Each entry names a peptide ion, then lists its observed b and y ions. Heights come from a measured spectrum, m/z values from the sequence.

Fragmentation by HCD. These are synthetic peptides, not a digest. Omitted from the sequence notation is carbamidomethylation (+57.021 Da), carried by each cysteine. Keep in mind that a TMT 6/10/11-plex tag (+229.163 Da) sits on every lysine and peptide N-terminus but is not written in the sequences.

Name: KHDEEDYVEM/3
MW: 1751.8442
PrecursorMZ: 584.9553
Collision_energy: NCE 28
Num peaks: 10
150.058 20 y1
279.101 6 y2
362.747 1 b2++
420.261 6 b3++
484.782 1 b4++
549.303 4 b5++
606.817 58 b6++
688.348 100 b7++
737.883 62 b8++
802.404 38 b9++

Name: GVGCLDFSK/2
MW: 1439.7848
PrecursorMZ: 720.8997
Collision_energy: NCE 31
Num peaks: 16
287.192 17 b1
376.276 22 y1
386.260 28 b2
443.282 10 b3
463.308 18 y2
603.312 15 b4
610.376 91 y3
716.396 16 b5
725.403 22 y4
831.423 100 b6
838.487 15 y5
978.492 14 b7
998.518 9 y6
1055.539 36 y7
1065.524 13 b8
1154.608 10 y8

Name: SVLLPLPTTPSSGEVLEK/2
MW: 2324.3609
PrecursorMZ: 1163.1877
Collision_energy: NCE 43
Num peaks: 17
317.202 51 b1
376.276 25 y1
416.271 97 b2
505.318 13 y2
529.355 100 b3
618.402 12 y3
642.439 34 b4
717.471 6 y4
739.492 3 b5
846.513 1 y5
852.576 3 b6
903.535 3 y6
990.567 2 y7
1077.599 2 y8
1174.652 10 y9
1275.699 1 y10
1473.800 3 y12

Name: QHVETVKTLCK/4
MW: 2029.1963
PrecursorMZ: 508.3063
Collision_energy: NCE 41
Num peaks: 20
248.147 26 b2++
297.682 7 b3++
358.229 58 b1
362.203 13 b4++
376.276 15 y1
412.727 6 b5++
427.596 3 b7+++
495.288 100 b2
536.306 41 y2
554.352 23 y5++
594.356 7 b3
603.886 9 y6++
640.890 2 b7++
649.390 16 y3
654.410 17 y7++
718.931 23 y8++
723.399 6 b4
750.438 20 y4
768.465 3 y9++
824.446 3 b5

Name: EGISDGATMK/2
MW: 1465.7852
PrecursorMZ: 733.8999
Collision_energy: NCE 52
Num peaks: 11
359.213 100 b1
376.276 35 y1
416.234 100 b2
507.316 12 y2
529.318 19 b3
608.364 5 y3
616.350 6 b4
731.377 24 b5
736.422 4 y5
788.399 13 b6
859.436 3 b7